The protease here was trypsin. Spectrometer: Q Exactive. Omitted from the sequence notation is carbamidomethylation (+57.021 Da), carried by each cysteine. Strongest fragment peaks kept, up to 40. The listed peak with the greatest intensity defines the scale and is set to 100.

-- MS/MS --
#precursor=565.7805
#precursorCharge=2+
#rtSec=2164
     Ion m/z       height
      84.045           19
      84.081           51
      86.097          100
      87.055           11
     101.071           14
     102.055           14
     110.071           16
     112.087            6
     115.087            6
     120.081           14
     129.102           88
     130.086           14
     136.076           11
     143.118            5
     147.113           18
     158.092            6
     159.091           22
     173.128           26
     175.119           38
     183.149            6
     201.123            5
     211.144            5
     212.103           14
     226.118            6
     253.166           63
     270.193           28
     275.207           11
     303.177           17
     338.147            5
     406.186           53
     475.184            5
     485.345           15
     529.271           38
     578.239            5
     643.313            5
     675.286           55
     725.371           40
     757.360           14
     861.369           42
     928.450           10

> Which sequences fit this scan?
LRWPGDCAR (confidence 99%)

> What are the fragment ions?
immonium L/I: 86.097
immonium R-NH3: 112.087
y1-NH3: 158.092
immonium W: 159.091
y1: 175.119
b2-NH3: 253.166
b2: 270.193
y6++: 338.147
y3: 406.186
y5: 578.239
y6: 675.286
b6: 725.371
y7: 861.369

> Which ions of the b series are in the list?
b2 and b6.

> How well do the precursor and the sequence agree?
The theoretical m/z is 565.7798, which gives an error of +1.2 ppm.